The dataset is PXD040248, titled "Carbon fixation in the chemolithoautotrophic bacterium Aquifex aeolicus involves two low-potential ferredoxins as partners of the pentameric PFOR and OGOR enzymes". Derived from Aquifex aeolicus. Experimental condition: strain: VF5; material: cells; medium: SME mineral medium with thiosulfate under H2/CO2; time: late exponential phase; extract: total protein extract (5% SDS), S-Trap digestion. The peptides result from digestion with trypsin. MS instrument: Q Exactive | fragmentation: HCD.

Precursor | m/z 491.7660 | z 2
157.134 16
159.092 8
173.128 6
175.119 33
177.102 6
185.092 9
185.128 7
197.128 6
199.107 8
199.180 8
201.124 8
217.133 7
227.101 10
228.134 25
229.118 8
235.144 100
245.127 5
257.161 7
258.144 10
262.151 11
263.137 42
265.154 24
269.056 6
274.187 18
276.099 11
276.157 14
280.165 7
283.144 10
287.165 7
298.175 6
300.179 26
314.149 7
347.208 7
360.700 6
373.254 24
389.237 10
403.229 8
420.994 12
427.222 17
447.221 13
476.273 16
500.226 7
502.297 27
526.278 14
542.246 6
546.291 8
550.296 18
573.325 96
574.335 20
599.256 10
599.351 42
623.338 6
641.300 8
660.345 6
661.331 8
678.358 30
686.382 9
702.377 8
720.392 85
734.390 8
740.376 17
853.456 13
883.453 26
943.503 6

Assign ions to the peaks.
| m/z | ion |
|---|---|
| 235.144 | a2+ |
| 245.127 | b2-H2O+ |
| 258.144 | y2-H2O+ |
| 263.137 | b2+ |
| 276.157 | y2+ |
| 280.165 | int PSI-H2O |
| 287.165 | y5++ |
| 298.175 | int PSI |
| 360.700 | y6++ |
| 389.237 | y3+ |
| 427.222 | int PSIE |
| 476.273 | y4+ |
| 573.325 | y5+ |
| 702.377 | y6-H2O+ |
| 720.392 | y6+ |
| 883.453 | y7+ |

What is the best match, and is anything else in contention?
VYFPSIEK - 0.99
Probable second peptide in the scan: GGEFHAWSPEVVR [z=3] - y1+ 175.119, y2+ 274.187, y3+ 373.254, y4+ 502.297, b6+ 599.256, y5+ 599.351, y6+ 686.382, y8+ 943.503